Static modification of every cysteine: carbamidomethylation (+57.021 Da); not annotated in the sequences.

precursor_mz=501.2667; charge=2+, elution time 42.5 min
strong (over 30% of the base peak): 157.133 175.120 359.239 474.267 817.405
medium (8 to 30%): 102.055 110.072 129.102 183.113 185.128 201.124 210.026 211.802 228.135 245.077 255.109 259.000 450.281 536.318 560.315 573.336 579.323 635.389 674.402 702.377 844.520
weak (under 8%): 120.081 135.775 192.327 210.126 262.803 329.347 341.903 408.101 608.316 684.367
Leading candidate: ALDEVDALR (99%)
Elemental formula: C42H72N12O16
Monoisotopic mass: 1000.5189 Da
Matched intensity: 56%
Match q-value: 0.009
Stretches of unproven order: A1-L2, A7-L8
Fragment matches:
  175.12 y1
  359.24 y3
  474.27 y4
  573.34 y5
  702.38 y6
  817.41 y7
  185.13 b2
  684.37 y6-18
  157.13 a2
  245.08 internal DE
  102.06 imm(E)

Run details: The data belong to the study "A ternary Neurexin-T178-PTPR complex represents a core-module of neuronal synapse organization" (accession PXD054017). Organisms in this study: Mus musculus and Rattus norvegicus. The sample: genotype: T178B knockdown (shRNA); treatment: affinity purification with anti-PTPRS; method: Q Exactive HF-X, HCD top25. Proteolysis was carried out with trypsin.